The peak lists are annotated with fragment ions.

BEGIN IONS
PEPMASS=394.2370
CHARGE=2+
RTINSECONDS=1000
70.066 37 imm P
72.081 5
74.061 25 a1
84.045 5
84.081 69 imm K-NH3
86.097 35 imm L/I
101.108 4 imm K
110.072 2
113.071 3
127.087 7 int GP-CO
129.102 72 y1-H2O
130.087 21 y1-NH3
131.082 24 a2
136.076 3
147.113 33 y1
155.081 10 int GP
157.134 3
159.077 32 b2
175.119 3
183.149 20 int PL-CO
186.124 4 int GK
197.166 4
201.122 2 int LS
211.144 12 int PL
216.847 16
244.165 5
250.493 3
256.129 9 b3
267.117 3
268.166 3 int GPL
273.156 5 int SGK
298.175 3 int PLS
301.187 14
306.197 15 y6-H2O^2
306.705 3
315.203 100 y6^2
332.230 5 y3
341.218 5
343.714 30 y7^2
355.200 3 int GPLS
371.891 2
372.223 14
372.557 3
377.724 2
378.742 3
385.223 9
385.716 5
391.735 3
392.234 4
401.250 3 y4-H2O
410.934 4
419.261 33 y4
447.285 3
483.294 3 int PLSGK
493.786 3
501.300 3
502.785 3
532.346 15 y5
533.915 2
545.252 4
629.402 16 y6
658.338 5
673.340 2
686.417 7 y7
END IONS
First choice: TGPLSGKK 0.99
Elemental formula: C34H62N10O11 | Calculated mass: 786.4600 Da | Matched intensity: 81% | Residues whose order the peaks leave open: G6-K7

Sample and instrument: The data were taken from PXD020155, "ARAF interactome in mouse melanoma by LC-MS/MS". Source species: Mus musculus. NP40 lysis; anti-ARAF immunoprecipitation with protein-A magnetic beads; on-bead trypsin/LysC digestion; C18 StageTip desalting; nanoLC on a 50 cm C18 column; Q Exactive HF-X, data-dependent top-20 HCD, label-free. Sample details: strain: NRAS-mutated mouse melanoma cells; material: cultured melanoma cells; medium: HAM F-12 with 10% fetal bovine serum; extract: anti-ARAF immunoprecipitation, on-bead tryptic digest. The peptides come from proteins digested with trypsin. Fragmentation: HCD; instrument: Q Exactive HF-X.